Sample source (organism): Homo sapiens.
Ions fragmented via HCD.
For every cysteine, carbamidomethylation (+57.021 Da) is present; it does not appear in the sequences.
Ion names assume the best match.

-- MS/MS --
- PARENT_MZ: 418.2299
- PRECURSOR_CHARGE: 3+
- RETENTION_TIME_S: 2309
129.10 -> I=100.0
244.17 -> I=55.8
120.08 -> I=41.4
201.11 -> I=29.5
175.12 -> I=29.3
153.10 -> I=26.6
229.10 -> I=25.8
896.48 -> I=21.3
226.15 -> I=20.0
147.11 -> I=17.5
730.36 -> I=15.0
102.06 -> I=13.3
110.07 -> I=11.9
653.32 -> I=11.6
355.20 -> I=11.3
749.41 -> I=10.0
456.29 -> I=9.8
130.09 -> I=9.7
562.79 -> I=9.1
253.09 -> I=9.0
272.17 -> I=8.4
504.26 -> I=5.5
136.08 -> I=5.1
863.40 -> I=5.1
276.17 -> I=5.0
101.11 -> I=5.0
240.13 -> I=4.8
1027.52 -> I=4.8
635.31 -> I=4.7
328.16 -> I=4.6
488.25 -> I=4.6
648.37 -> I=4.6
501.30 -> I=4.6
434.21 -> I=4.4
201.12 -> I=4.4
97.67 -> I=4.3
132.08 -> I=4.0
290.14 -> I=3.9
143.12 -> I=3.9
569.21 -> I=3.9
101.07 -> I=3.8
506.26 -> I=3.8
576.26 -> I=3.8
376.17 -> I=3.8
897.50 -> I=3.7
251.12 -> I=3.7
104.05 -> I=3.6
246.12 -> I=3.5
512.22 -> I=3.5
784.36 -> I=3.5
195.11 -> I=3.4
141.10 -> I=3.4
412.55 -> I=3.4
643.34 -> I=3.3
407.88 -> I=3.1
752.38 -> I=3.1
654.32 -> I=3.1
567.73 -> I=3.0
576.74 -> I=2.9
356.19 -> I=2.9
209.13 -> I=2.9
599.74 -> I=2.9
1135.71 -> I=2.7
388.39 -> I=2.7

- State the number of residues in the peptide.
  Peptide length = 10 residues.

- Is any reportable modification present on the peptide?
  No, there is none to report.

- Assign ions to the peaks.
  147.11 = y1, 244.17 = y2, 501.30 = y4, 648.37 = y5, 749.41 = y6, 896.48 = y7, 1027.52 = y8, 562.79 = y9²⁺, 226.15 = b2, 504.26 = b4, 752.38 = b6, 129.10 = y1-H2O, 130.09 = y1-NH3, 355.20 = y3-H2O, 209.13 = b2-NH3, 101.11 = a1, 412.55 = p-NH3³⁺, 376.17 = internal PMF, 506.26 = internal TFKE, 102.06 = E immonium, 104.05 = M immonium, 120.08 = F immonium

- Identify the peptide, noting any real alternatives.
  KPMFTFKEPK, 99%

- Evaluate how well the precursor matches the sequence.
  Using the theoretical m/z of 418.2301, one obtains an error of -0.6 ppm.

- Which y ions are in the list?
  y1, y2, y4, y5, y6, y7, y8 and y9.